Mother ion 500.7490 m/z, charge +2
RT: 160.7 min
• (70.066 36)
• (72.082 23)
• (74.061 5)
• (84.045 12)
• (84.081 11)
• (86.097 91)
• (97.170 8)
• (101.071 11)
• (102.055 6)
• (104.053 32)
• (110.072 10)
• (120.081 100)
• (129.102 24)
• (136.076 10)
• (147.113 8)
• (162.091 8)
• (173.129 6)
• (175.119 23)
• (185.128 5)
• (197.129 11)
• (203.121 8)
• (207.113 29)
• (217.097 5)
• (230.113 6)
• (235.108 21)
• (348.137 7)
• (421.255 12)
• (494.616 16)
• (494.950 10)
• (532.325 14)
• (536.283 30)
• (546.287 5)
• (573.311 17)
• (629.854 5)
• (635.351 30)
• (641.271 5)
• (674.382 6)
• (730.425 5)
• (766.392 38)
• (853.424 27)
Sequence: FSMVDFVR
Probability correct: 0.99
Molecular formula: C46H69N11O12S
Calculated mass: 999.4848 Da
Error: -1.3 ppm
Share of listed intensity explained: 51%
Cleavages seen: 6 of 7
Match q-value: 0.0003
Neutral mass: 999.483 Da
Ion assignments: {"y1+": 175.119, "y3+": 421.255, "y4+": 536.283, "y5+": 635.351, "y6+": 766.392, "y7+": 853.424, "b2+": 235.108, "b2-H2O+": 217.097, "b3-H2O+": 348.137, "a2+": 207.113, "imm V": 72.082, "imm M": 104.053, "imm F": 120.081}

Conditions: Taxonomy: Drosophila melanogaster. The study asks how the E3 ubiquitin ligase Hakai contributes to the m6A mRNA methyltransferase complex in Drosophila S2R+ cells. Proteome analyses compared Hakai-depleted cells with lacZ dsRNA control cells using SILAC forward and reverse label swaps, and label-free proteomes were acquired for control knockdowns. Sample conditions: strain: S2R+; material: cells; genotype: control knockdown (lacZ dsRNA). Protein digestion was performed with trypsin. Peptides were fragmented with HCD and the spectra were recorded on Q Exactive Plus.